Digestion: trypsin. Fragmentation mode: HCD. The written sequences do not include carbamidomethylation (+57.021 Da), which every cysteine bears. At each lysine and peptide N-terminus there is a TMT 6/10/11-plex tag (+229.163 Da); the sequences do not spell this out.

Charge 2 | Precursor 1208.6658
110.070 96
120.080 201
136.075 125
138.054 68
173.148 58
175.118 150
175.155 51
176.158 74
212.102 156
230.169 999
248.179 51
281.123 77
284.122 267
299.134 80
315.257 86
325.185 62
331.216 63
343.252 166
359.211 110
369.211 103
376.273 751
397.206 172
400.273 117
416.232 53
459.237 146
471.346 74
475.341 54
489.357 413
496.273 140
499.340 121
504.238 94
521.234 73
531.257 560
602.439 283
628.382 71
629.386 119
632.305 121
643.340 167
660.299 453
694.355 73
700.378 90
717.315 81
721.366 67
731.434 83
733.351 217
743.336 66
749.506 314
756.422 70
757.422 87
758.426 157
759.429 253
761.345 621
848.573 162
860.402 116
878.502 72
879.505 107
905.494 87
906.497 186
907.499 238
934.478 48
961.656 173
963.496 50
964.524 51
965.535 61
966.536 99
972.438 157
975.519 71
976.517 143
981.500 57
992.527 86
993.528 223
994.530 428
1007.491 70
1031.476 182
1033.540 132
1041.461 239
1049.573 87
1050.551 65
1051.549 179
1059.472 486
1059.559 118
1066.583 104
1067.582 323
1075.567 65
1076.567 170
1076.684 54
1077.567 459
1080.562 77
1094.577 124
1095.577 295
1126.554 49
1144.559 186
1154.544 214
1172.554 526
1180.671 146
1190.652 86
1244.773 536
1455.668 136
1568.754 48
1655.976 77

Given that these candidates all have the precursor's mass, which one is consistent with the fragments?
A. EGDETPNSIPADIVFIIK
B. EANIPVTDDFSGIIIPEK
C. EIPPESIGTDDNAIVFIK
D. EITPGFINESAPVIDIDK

It's A: EGDETPNSIPADIVFIIK.

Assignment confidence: 99%
Peak annotations: y1 = 376.27 | y2 = 489.36 | y3 = 602.44 | y4 = 749.51 | y5 = 848.57 | y6 = 961.66 | y7 = 1076.68 | y9 = 1244.77 | y13 = 1655.98 | b1 = 359.21 | b2 = 416.23 | b3 = 531.26 | b4 = 660.30 | b5 = 761.35 | b7 = 972.44 | b8 = 1059.47 | b9 = 1172.55 | b12 = 1455.67 | b13 = 1568.75 | y2-H2O = 471.35 | b5-H2O = 743.34 | b8-H2O = 1041.46 | b9-H2O = 1154.54 | a1 = 331.22 | a4 = 632.31 | a5 = 733.35 | a8 = 1031.48 | a9 = 1144.56 | int. PNS-H2O = 281.12 | int. PAD = 284.12 | int. PNS = 299.13 | int. SIPA = 369.21 | int. IPAD = 397.21 | int. PADIV = 496.27 | int. PADIVF = 643.34 | Imm-F = 120.08 | tag ion = 230.17